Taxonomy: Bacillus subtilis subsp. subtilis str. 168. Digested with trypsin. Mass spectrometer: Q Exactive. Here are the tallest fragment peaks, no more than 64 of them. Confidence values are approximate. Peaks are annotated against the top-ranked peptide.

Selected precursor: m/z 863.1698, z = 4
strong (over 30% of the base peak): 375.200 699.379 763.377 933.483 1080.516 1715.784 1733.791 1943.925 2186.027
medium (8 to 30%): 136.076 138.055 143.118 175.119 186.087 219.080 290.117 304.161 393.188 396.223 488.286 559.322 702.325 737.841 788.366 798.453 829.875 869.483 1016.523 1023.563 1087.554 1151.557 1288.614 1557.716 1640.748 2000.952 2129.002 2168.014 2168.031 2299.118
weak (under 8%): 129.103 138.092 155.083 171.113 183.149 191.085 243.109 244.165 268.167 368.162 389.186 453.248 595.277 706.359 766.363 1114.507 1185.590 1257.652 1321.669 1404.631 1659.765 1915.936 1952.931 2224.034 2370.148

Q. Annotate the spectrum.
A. [(175.119, "y1 +R"), (304.161, "y2 +E"), (375.200, "y3 +A"), (488.286, "y4 +I"), (559.322, "y5 +A"), (706.359, "y6 +M(ox)"), (763.377, "y7 +G"), (933.483, "y9 +AV"), (1080.516, "y10 +M(ox)"), (1151.557, "y11 +A"), (1321.669, "y13 +GI"), (393.188, "b4"), (766.363, "b7 +PEF"), (595.277, "b12++"), (1288.614, "b13 +V"), (702.325, "b14++ +D"), (737.841, "b15++ +A"), (788.366, "b16++ +T"), (1733.791, "b18 +TG"), (1943.925, "b20 +PL"), (2000.952, "b21 +G"), (2129.002, "b22 +Q"), (2186.027, "b23 +G"), (2299.118, "b24 +I"), (2370.148, "b25 +A"), (1185.590, "b25++"), (699.379, "y7-CH4SO"), (798.453, "y8-CH4SO"), (869.483, "y9-CH4SO"), (1016.523, "y10-CH4SO"), (1087.554, "y11-CH4SO"), (1114.507, "b11-H2O"), (1557.716, "b16-H2O"), (829.875, "b17-H2O++"), (1715.784, "b18-H2O"), (2168.014, "b23-H2O"), (171.113, "a2"), (1915.936, "a20"), (155.083, "int(PG)"), (186.087, "int(GQ)"), (191.085, "int(AM(ox)-CO)"), (219.080, "int(AM(ox))"), (243.109, "int(GQG)"), (268.167, "int(GPL)"), (290.117, "int(AM(ox)A)"), (389.186, "int(GIAM(ox))"), (396.223, "int(PLGQ)"), (453.248, "int(PLGQG)")]

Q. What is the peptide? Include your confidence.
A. TPGHPEFGHTAGVDATTGPLGQGIAM(ox)AVGM(ox)AIAER
Assignment confidence: secure, 99%

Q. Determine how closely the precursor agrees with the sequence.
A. Compared with the calculated m/z (863.1699), the error amounts to -0.1 ppm.

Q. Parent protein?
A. Transketolase (tkt, P45694), residues 98 to 132.

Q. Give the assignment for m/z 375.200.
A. Assignment for m/z 375.200: y3, i.e. the last 3 residues (AER), charge 1+.